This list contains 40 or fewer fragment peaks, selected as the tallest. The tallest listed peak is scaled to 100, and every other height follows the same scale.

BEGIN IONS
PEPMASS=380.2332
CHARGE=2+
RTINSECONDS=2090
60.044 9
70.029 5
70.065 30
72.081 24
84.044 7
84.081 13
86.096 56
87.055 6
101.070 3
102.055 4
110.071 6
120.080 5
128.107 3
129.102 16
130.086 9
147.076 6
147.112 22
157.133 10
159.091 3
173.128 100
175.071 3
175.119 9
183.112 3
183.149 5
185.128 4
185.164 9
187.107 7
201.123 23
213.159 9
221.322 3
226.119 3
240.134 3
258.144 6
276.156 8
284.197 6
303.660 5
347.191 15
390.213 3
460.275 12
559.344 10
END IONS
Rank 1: SLVLAEK 99%
Chemical formula: C34H62N8O11; Calculated monoisotopic mass: 758.4538 Da; Error: -2.6 ppm; Matched intensity: 78%; Species: Homo sapiens; Neutral mass: 758.452 Da
Labelled peaks: 173.128 is a2, 86.096 is Imm-L/I, 72.081 is Imm-V, 201.123 is b2, 147.112 is y1, 129.102 is y1-H2O, 347.191 is y3, 84.081 is Imm-K-NH3, 460.275 is y4, 559.344 is y5, 157.133 is internal LA-CO, 60.044 is a1, 185.164 is internal LV-CO, 130.086 is y1-NH3, 213.159 is internal LV, 276.156 is y2, 84.044 is Imm-E-H2O, 258.144 is y2-H2O, 284.197 is internal VLA, 102.055 is Imm-E, 185.128 is internal LA, 183.112 is b2-H2O

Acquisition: The study's record names Caenorhabditis elegans and Homo sapiens. Digestion: trypsin. Acquired on Q Exactive HF with HCD.